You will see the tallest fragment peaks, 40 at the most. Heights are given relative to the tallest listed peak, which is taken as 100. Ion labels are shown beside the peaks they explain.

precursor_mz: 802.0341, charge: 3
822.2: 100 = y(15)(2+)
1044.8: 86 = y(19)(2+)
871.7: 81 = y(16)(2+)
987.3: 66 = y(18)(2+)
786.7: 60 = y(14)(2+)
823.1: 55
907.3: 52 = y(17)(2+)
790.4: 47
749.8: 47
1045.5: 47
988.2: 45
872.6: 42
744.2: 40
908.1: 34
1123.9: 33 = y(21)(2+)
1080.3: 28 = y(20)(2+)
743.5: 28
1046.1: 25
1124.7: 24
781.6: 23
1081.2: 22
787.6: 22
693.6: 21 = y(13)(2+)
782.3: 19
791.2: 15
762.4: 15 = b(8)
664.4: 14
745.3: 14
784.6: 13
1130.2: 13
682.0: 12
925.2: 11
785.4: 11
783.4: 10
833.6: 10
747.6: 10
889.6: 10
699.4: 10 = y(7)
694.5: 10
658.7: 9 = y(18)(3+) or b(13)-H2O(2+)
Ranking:
- GTSADC[Carbamidomethyl]AVAWDTVEELSAAVSHK (90%)
Modified residues: carbamidomethylation on C6
Calculated mass: 2403.1013 Da
Matched intensity: 46%
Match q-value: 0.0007
Observed mass: 2403.080 Da

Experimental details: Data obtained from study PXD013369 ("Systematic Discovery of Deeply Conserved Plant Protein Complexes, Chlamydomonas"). Derived from Chlamydomonas reinhardtii. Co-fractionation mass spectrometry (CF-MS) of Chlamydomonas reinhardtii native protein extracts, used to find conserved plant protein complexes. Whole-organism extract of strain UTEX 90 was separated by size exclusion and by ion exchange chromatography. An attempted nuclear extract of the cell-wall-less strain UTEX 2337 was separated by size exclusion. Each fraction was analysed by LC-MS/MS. Conditions of this sample: run type: fraction series; strain: UTEX 2337 (cell wall-less); material: whole cells; extract: nuclear extract (CelLytic PN kit); method: size exclusion fractionation (BioSep-SEC-s4000), Orbitrap Fusion; fraction: 34. The sample was digested using trypsin. Expect fragment mass errors of up to 0.5 m/z.